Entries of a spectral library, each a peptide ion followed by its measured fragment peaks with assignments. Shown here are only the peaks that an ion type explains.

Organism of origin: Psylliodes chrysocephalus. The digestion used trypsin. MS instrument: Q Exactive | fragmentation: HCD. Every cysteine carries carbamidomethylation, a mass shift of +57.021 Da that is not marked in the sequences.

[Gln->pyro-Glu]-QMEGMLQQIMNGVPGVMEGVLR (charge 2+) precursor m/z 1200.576
[175.119, 0.06] y(1)+, [187.070, 0.01] internal EG, [242.149, 0.04] internal LQ,
[243.078, 0.02] b(2)+, [257.125, 0.02] internal QQ, [288.202, 0.04] y(2)+,
[370.206, 0.09] internal LQQ, [429.144, 0.22] b(4)+, [444.292, 0.07] y(4)+,
[560.182, 0.30] b(5)+, [573.335, 0.05] y(5)+, [673.267, 0.20] b(6)+,
[704.382, 0.10] y(6)+, [801.332, 0.05] b(7)+, [929.386, 0.15] b(8)+,
[940.480, 0.03] y(9)-NH3+, [957.519, 1.00] y(9)+, [1025.448, 0.01] b(9)-NH3+,
[1042.466, 0.17] b(9)+, [1056.568, 0.02] y(10)+, [1113.611, 0.12] y(11)+,
[1227.644, 0.09] y(12)+, [1341.650, 0.04] y(13)-NH3+, [1344.579, 0.09] b(12)+,
[1358.691, 0.21] y(13)+, [1454.749, 0.02] y(14)-NH3+, [1471.778, 0.10] y(14)+,
[1582.802, 0.01] y(15)-NH3+, [1599.807, 0.06] y(15)+, [1727.868, 0.02] y(16)+
Reliability: 0.99

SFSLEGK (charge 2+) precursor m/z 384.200
[60.045, 0.06] a(1)+, [84.045, 0.03] E-H2O immonium, [84.082, 0.04] K-NH3 immonium,
[86.097, 0.16] L/I immonium, [120.081, 0.19] F immonium, [129.103, 0.08] y(1)-H2O+,
[130.086, 0.02] y(1)-NH3+, [147.113, 0.08] y(1)+, [173.128, 0.04] internal SL-CO,
[186.123, 0.03] y(2)-H2O+, [201.123, 0.06] internal SL, [204.135, 0.17] y(2)+,
[207.113, 1.00] a(2)+, [235.108, 0.14] b(2)+, [315.165, 0.08] y(3)-H2O+,
[330.167, 0.01] internal SLE, [331.679, 0.01] y(6)-H2O++, [333.176, 0.08] y(3)+,
[340.684, 0.01] y(6)++, [375.194, 0.01] precursor-H2O++, [446.260, 0.04] y(4)+,
[515.284, 0.01] y(5)-H2O+, [533.292, 0.30] y(5)+
Reliability: 0.99

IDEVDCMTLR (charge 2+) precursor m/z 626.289
[102.055, 0.45] E immonium, [175.119, 0.96] y(1)+, [201.123, 0.52] a(2)+,
[229.118, 0.96] b(2)+, [358.163, 0.45] b(3)+, [389.250, 0.19] y(3)+,
[680.322, 0.34] y(5)+, [795.348, 1.00] y(6)+, [894.410, 0.42] y(7)+,
[1023.464, 0.44] y(8)+, [1138.490, 0.51] y(9)+
Reliability: 0.99

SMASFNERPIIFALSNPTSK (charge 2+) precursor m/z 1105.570
[171.113, 0.04] internal PT-CO, [191.084, 0.04] a(2)+, [199.108, 0.04] internal PT,
[216.134, 0.06] y(2)-H2O+, [219.080, 0.07] b(2)+, [234.145, 0.25] y(2)+,
[268.129, 0.07] internal PTS-H2O, [286.140, 0.03] internal PTS, [290.116, 0.04] b(3)+,
[335.192, 0.04] y(3)+, [414.234, 0.18] y(4)-H2O+, [432.245, 1.00] y(4)+,
[529.263, 0.05] y(5)-NH3+, [546.288, 0.18] y(5)+, [616.296, 0.04] y(6)-NH3+,
[623.819, 0.04] b(11)++, [633.321, 0.27] y(6)+, [697.351, 0.09] b(12)++,
[722.422, 0.03] y(13)++, [732.868, 0.16] b(13)++, [746.405, 0.11] y(7)+,
[789.408, 0.03] b(14)++, [817.445, 0.09] y(8)+, [823.917, 0.04] b(15)-H2O++,
[917.505, 0.03] y(16)++, [923.406, 0.14] b(8)+, [961.012, 0.06] y(17)++,
[964.508, 0.11] y(9)+, [996.535, 0.09] y(18)++, [1077.587, 0.05] y(10)+,
[1096.563, 0.32] precursor-H2O++, [1133.541, 0.10] b(10)+, [1218.624, 0.03] a(11)+,
[1246.624, 0.19] b(11)+, [1287.725, 0.10] y(12)+, [1393.690, 0.14] b(12)+,
[1436.739, 0.04] a(13)+, [1443.848, 0.05] y(13)+, [1464.732, 0.20] b(13)+,
[1549.819, 0.08] a(14)+, [1577.817, 0.29] b(14)+, [1636.855, 0.04] a(15)+,
[1646.852, 0.03] b(15)-H2O+, [1664.845, 0.23] b(15)+, [1750.895, 0.13] a(16)+,
[1761.861, 0.04] b(16)-NH3+, [1778.896, 0.71] b(16)+, [1977.007, 0.06] b(18)+
Reliability: 0.99

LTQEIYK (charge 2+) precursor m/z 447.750
[74.061, 0.04] T immonium, [84.045, 0.03] E-H2O immonium, [84.081, 0.05] K-NH3 immonium,
[86.097, 1.00] L/I immonium, [101.072, 0.04] Q immonium, [129.102, 0.12] y(1)-H2O+,
[130.086, 0.09] y(1)-NH3+, [136.076, 0.29] Y immonium, [147.113, 0.15] y(1)+,
[187.144, 0.20] a(2)+, [215.139, 0.10] b(2)+, [258.108, 0.02] internal QE,
[310.176, 0.10] y(2)+, [331.681, 0.03] y(5)-H2O++, [359.156, 0.04] internal TQE,
[371.192, 0.02] internal QEI, [391.208, 0.03] y(6)++, [423.259, 0.04] y(3)+,
[472.241, 0.02] b(4)+, [552.299, 0.04] y(4)+, [662.348, 0.03] y(5)-H2O+,
[663.333, 0.04] y(5)-NH3+, [680.362, 0.08] y(5)+, [781.406, 0.11] y(6)+
Reliability: 0.99